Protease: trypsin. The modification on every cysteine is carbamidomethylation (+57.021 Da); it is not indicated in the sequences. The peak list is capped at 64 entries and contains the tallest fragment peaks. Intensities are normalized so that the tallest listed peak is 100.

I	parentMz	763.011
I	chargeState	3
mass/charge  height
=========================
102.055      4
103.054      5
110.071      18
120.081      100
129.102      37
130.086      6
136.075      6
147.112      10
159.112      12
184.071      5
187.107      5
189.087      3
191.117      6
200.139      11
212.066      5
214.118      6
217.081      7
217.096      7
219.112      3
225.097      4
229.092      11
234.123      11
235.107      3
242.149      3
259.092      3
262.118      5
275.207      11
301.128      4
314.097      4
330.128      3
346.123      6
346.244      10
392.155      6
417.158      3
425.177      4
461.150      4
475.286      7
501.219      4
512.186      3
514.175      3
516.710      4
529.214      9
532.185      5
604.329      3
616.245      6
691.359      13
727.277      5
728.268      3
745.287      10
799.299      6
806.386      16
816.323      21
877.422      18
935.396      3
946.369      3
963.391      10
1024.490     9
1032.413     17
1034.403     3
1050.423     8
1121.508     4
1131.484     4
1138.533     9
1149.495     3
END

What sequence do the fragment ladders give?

Charge 3+ and m/z 763.011 put the neutral mass of the precursor at 2286.011 Da.

y-ion ladder, read starting at the C-terminus, from H2O plus a proton (19.018):
y1 147.112: +128.094 = K
y2 275.207: +128.095 = K
y3 346.244: +71.037 = A
y4 475.286: +129.042 = E
y5 604.329: +129.043 = E
y6 691.359: +87.030 = S
y7 806.386: +115.027 = D
y8 877.422: +71.036 = A
y9 1024.490: +147.068 = F
y10 1138.533: +114.043 = N
Remaining mass between the last y ion and MH+: 1148.49 = an unassigned stretch

The b series goes from the N-terminus, and its starting value is a proton (1.007):
b2 229.092: +228.085 = a gap consistent with M + P, or N + N
b3 392.155: +163.063 = Y
b4 529.214: +137.059 = H
b5 616.245: +87.031 = S
b6 745.287: +129.042 = E
b7 816.323: +71.036 = A
b8 963.391: +147.068 = F
b9 1050.423: +87.032 = S
b10 1149.495: +99.072 = V

Combined: <228.085>YHSEAFSVNFADSEEAKK. These steps give only the mass of each gap.

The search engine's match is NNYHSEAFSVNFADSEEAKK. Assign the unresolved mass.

The gap of 228.085 is NN, calculated 228.086.
Its calculated mass is 2286.019 Da, and the precursor gives 2286.011.

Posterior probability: 0.99
Ions assigned:
147.112,y1
275.207,y2
346.244,y3
475.286,y4
604.329,y5
691.359,y6
806.386,y7
877.422,y8
1024.490,y9
1138.533,y10
229.092,b2
392.155,b3
529.214,b4
616.245,b5
745.287,b6
816.323,b7
963.391,b8
1050.423,b9
1149.495,b10
129.102,y1-H2O
130.086,y1-NH3
1121.508,y10-NH3
212.066,b2-NH3
512.186,b4-NH3
727.277,b6-H2O
728.268,b6-NH3
799.299,b7-NH3
946.369,b8-NH3
1032.413,b9-H2O
516.710,b9-H2O 2+
1131.484,b10-H2O
501.219,a4
935.396,a8
159.112,SV-CO internal
187.107,SV internal
189.087,SE-CO internal
191.117,AF-CO internal
200.139,AK internal
214.118,VN internal
217.081,SE internal
217.096,FS-H2O internal
219.112,AF internal
225.097,HS internal
234.123,NF-CO internal
235.107,FS internal
259.092,EE internal
262.118,NF internal
301.128,YH internal
330.128,EEA internal
346.123,SEE internal
417.158,SEEA internal
425.177,HSEA internal
461.150,DSEE internal
102.055,imm. E
110.071,imm. H
120.081,imm. F
136.075,imm. Y